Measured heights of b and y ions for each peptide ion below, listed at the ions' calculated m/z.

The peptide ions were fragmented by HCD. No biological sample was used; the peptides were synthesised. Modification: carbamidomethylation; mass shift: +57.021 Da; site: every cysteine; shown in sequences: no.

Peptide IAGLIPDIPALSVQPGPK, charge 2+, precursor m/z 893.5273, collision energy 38
    242.150,100 "b3"
    398.240,52 "y4"
    355.234,40 "b4"
    993.573,21 "y10"
    1318.737,17 "y13"
    185.128,15 "b2"
    526.298,8 "y5"
    712.399,7 "y7"
    301.187,7 "y3"
    244.166,7 "y2"
    625.367,4 "y6"
    1106.657,4 "y11"
    825.483,3 "y8"
    497.290,2 "y10(2+)"
    896.520,2 "y9"
    680.398,1 "b7"
    1221.684,1 "y12"
    1431.821,1 "y14"
    147.113,1 "y1"
    553.832,1 "y11(2+)"

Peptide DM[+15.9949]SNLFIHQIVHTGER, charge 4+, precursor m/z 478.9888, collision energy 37
    462.231,100 "y4"
    538.783,80 "y9(2+)"
    599.290,71 "y5"
    811.442,66 "y7"
    698.358,59 "y6"
    939.501,57 "y8"
    361.183,42 "y3"
    175.119,33 "y1"
    359.525,28 "y9(3+)"
    300.148,26 "y5(2+)"
    263.070,18 "b2"
    1076.560,16 "y9"
    668.860,15 "y11(2+)"
    397.219,15 "y10(3+)"
    595.325,14 "y10(2+)"
    470.254,8 "y8(2+)"
    446.242,8 "y11(3+)"
    725.402,6 "y12(2+)"
    577.229,5 "b5"
    406.225,5 "y7(2+)"
    304.162,4 "y2"
    349.683,4 "y6(2+)"
    231.619,2 "y4(2+)"
    483.937,2 "y12(3+)"
    464.145,1 "b4"

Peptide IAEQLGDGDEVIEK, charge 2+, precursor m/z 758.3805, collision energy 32
    961.447,100 "y9"
    185.128,46 "b2"
    1074.531,42 "y10"
    442.230,33 "b4"
    389.239,30 "y3"
    789.399,30 "y7"
    314.171,20 "b3"
    276.155,18 "y2"
    904.426,16 "y8"
    617.350,14 "y5"
    488.308,13 "y4"
    147.113,10 "y1"
    555.314,7 "b5"
    1331.633,7 "y12"
    1202.590,6 "y11"
    1402.670,6 "y13"
    732.377,4 "y6"
    537.769,2 "y10(2+)"
    1127.521,2 "b11"
    601.799,1 "y11(2+)"
    727.362,1 "b7"
    1028.453,1 "b10"
    612.335,1 "b6"
    899.411,1 "b9"
    481.227,1 "y9(2+)"

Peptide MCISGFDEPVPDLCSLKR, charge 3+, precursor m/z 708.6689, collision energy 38
    988.524,100 "y8"
    292.078,40 "b2"
    776.445,40 "y6"
    1184.646,31 "y10"
    494.766,23 "y8(2+)"
    175.119,16 "y1"
    891.472,14 "y7"
    663.361,13 "y5"
    503.330,8 "y4"
    1087.593,7 "y9"
    405.162,7 "b3"
    940.354,4 "b8"
    388.726,4 "y6(2+)"
    492.194,3 "b4"
    811.311,3 "b7"
    303.214,3 "y2"
    1313.688,3 "y11"
    1428.715,3 "y12"
    446.239,3 "y7(2+)"
    416.298,2 "y3"
    549.216,2 "b5"
    696.284,2 "b6"
    332.184,1 "y5(2+)"
    592.826,1 "y10(2+)"
    544.300,1 "y9(2+)"
    860.422,1 "y15(2+)"

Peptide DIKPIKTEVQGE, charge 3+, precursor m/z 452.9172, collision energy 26
    205.082,100 "y2"
    148.060,85 "y1"
    512.805,37 "b9(2+)"
    229.118,28 "b2"
    796.493,26 "b7"
    567.350,23 "b5"
    463.271,20 "b8(2+)"
    605.346,17 "b11(2+)"
    576.835,16 "b10(2+)"
    454.266,13 "b4"
    357.213,7 "b3"
    398.750,6 "b7(2+)"
    925.535,6 "b8"
    333.140,6 "y3"
    564.817,4 "y10(2+)"
    695.445,4 "b6"
    1024.604,2 "b9"
    348.226,2 "b6(2+)"

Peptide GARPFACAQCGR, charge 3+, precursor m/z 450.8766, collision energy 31
    591.267,100 "y5"
    600.325,97 "b6"
    520.230,86 "y4"
    392.171,78 "y3"
    529.288,57 "b5"
    175.119,42 "y1"
    300.666,36 "b6(2+)"
    760.356,33 "b7"
    751.297,31 "y6"
    232.140,24 "y2"
    380.682,17 "b7(2+)"
    285.167,16 "b3"
    831.393,14 "b8"
    416.200,14 "b8(2+)"
    129.066,13 "b2"
    376.152,12 "y6(2+)"
    611.782,7 "y10(2+)"

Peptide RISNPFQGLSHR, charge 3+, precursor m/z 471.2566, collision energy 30
    471.267,100 "b4"
    569.315,35 "y5"
    697.374,33 "y6"
    715.389,11 "b6"
    399.210,8 "y3"
    175.119,6 "y1"
    284.664,5 "b5(2+)"
    844.442,5 "y7"
    512.294,4 "y4"
    900.469,3 "b8"
    285.161,2 "y5(2+)"
    312.178,2 "y2"
    568.320,2 "b5"
    843.447,1 "b7"
    357.224,1 "b3"
    450.738,1 "b8(2+)"
    358.198,1 "b6(2+)"
    349.191,1 "y6(2+)"
    200.109,1 "y3(2+)"
    270.192,1 "b2"
    422.227,1 "b7(2+)"
    256.651,1 "y4(2+)"
    156.593,1 "y2(2+)"

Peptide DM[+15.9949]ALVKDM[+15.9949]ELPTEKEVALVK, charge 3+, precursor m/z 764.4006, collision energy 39
    263.070,100 "b2"
    334.107,90 "b3"
    147.113,43 "y1"
    447.191,26 "b4"
    246.181,26 "y2"
    1113.651,16 "y10"
    430.302,12 "y4"
    529.371,11 "y5"
    557.329,9 "y10(2+)"
    786.508,8 "y7"
    546.259,8 "b5"
    789.381,7 "b7"
    359.265,7 "y3"
    658.413,6 "y6"
    1016.599,5 "y9"
    915.551,5 "y8"
    674.354,4 "b6"
    1065.459,4 "b9"
    936.417,3 "b8"
    809.424,3 "y14(2+)"

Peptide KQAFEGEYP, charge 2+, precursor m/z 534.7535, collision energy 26
    116.071,100 "y1"
    953.436,79 "b8"
    790.373,58 "b7"
    279.134,27 "y2"
    604.309,5 "b5"
    395.690,4 "b7(2+)"
    661.330,3 "b6"
    475.266,3 "b4"
    328.198,2 "b3"
    257.161,1 "b2"

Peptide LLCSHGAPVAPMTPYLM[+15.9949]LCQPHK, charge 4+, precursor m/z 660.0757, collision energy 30
    651.820,100 "y10(2+)"
    739.356,95 "b7"
    1006.514,68 "b10"
    816.391,55 "y13(2+)"
    702.344,53 "y11(2+)"
    935.477,44 "b9"
    544.596,41 "y13(3+)"
    381.224,37 "y3"
    1302.633,36 "y10"
    418.708,33 "b8(2+)"
    669.314,33 "y5"
    929.433,32 "y7"
    782.398,31 "y6"
    1042.517,18 "y8"
    851.909,15 "y14(2+)"
    668.318,13 "b6"
    668.331,13 "b13(2+)"
    147.113,12 "y1"
    603.294,12 "y9(2+)"
    227.175,12 "b2"
    767.864,11 "y12(2+)"
    370.181,9 "b7(2+)"
    1205.581,9 "y9"
    836.408,9 "b8"
    611.297,9 "b5"
    468.242,8 "b9(2+)"
    521.762,8 "y8(2+)"
    503.761,7 "b10(2+)"
    391.703,4 "y6(2+)"
    509.283,4 "y4"
    804.376,4 "y21(3+)"
    552.287,4 "b11(2+)"
    284.172,4 "y2"
    1403.681,4 "y11"
    568.275,4 "y14(3+)"
    465.220,4 "y7(2+)"
    434.883,3 "y10(3+)"
    306.152,2 "b5(2+)"